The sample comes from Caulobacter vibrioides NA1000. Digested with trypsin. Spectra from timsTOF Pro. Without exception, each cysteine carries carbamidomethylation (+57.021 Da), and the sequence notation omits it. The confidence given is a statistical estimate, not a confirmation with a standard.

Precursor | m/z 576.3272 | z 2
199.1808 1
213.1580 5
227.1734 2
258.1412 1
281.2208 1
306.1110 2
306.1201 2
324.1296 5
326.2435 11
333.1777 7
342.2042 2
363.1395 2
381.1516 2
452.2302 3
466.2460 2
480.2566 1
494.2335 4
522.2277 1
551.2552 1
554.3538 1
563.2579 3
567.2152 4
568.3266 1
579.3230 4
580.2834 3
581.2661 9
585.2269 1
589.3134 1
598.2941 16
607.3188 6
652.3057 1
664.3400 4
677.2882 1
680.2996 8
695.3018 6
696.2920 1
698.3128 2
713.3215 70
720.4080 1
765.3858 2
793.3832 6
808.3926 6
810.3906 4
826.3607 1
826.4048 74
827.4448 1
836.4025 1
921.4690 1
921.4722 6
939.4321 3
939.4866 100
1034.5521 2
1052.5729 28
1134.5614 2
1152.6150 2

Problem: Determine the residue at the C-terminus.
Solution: Residue: lysine (K).

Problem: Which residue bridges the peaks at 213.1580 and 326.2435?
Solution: A gap of 113.0855 fits leucine or isoleucine (L/I), residue mass 113.0841.

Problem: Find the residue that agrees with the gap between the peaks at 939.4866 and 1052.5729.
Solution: Observed difference: 113.0863. Matching residue: leucine or isoleucine (L/I). Residue mass: 113.0841.

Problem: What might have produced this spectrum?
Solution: {"VLLIDQHGEK": "99%"}

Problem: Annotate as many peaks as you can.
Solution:
333.1777  y3
598.2941  y5
713.3215  y6
826.4048  y7
939.4866  y8
1052.5729  y9
213.1580  b2
326.2435  b3
554.3538  b5
258.1412  y2-H2O
580.2834  y5-H2O
581.2661  y5-NH3
696.2920  y6-NH3
808.3926  y7-H2O
921.4722  y8-H2O
199.1808  int LL-CO
227.1734  int LL
306.1201  int HGE-H2O
324.1296  int HGE
342.2042  int LID
381.1516  int DQH
494.2335  int IDQH